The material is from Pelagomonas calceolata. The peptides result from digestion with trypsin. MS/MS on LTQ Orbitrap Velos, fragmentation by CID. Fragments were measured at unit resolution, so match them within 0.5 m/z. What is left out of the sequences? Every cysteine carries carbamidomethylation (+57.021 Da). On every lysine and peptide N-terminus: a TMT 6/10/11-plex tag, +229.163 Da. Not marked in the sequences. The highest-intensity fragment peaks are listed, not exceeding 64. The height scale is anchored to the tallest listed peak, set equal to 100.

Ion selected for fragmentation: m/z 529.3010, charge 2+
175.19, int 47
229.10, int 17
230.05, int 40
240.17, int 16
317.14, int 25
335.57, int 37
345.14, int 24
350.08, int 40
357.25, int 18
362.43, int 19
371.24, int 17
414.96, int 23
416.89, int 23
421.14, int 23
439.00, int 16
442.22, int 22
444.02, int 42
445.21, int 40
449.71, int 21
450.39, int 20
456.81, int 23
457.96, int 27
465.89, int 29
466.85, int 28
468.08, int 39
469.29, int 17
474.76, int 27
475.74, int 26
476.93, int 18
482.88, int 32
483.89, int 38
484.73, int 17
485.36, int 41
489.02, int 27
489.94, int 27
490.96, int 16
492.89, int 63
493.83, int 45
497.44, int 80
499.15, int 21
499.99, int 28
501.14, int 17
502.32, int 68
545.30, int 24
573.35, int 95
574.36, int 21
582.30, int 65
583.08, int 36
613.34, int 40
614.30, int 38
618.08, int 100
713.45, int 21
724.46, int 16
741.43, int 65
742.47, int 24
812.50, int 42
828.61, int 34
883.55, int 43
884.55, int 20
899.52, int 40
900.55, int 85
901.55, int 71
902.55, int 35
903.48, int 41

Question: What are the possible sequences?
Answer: {"SQGAPAAAR": "99%"}

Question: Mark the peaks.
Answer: y1 = 175.19, y5 = 485.36, y7 = 613.34, y8 = 741.43, b3 = 502.32, b4 = 573.35, b7 = 812.50, b8 = 883.55, b6-NH3 = 724.46, a6 = 713.45, y3 or b1 = 317.14, y4-NH3 or y8²⁺ = 371.24, b4 iso1 = 574.36, y8 iso1 = 742.47, b8 iso1 = 884.55

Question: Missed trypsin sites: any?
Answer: No, none.